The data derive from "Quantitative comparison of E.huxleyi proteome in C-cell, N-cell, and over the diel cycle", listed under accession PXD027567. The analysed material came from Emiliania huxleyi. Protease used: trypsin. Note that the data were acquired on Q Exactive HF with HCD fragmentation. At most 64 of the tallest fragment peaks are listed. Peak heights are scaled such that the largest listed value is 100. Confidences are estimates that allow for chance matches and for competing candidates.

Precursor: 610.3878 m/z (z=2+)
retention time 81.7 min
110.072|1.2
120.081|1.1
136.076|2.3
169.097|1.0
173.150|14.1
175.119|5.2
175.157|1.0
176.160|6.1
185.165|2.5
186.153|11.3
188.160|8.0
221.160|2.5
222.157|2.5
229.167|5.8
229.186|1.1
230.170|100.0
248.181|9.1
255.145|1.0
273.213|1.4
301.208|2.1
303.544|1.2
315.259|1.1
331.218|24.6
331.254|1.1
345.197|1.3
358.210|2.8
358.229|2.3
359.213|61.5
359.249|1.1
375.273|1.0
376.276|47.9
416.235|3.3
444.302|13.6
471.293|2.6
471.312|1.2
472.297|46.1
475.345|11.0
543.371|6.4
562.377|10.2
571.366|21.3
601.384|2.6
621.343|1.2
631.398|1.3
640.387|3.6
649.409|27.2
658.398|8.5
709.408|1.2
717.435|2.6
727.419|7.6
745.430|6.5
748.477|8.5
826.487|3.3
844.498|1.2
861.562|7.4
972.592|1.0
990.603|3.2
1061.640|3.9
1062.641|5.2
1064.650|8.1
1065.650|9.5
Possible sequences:
- [+229.1629]-ELVSSVK[+229.1629] (99%)
Modifications: a TMT 6/10/11-plex tag on the N-terminus and a TMT 6/10/11-plex tag on K7
Calculated monoisotopic mass: 1218.7589 Da
Mass error: +1.7 ppm
Bonds covered: 6 of 6
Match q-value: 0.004
Source protein: Mg-protoporphyrin IX chelatase (chlI, Q4G388)
Species: Emiliania huxleyi
Order taken from the database: none
Assignments: 230.170 (whole tag), 331.218 (a1), 359.213 (b1), 359.249 (y1-NH3), 376.276 (y1), 444.302 (a2), 472.297 (b2), 475.345 (y2), 543.371 (a3), 562.377 (y3), 571.366 (b3), 601.384 (precursor-H2O^2+), 631.398 (y4-H2O), 640.387 (b4-H2O), 649.409 (y4), 658.398 (b4), 717.435 (a5), 727.419 (b5-H2O), 745.430 (b5), 748.477 (y5), 826.487 (b6-H2O), 844.498 (b6), 861.562 (y6)